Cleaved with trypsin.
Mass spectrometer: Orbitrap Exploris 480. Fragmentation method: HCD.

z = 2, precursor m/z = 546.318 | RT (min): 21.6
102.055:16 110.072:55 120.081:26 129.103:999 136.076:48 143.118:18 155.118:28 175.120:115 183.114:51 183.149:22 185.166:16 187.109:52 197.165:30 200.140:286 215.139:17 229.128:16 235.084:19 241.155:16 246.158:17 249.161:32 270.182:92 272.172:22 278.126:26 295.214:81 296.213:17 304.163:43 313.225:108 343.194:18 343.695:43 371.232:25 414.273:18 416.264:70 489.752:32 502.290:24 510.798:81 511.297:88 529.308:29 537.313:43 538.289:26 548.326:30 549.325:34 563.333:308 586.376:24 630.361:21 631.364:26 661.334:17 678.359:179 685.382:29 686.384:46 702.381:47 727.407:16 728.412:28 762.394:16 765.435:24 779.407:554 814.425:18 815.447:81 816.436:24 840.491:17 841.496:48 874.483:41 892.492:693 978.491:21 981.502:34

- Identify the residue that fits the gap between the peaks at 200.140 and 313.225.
  A residue mass of 113.084, that of leucine or isoleucine (L/I), matches the observed gap of 113.085.

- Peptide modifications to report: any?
  Nope.

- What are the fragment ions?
    175.120 y1+
  246.158 y2+
  416.264 y4+
  563.333 y5+
  678.359 y6+
  779.407 y7+
  892.492 y8+
  510.798 y9++
  200.140 b2+
  313.225 b3+
  414.273 b4+
  229.128 y2-NH3+
  661.334 y6-NH3+
  874.483 y8-H2O+
  183.114 b2-NH3+
  295.214 b3-H2O+
  537.313 prec-H2O++
  215.139 internal-LT
  120.081 imm(F)
  511.297 y9++ M+1

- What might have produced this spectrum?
  AKLTDFGIAR
Conf.: 99%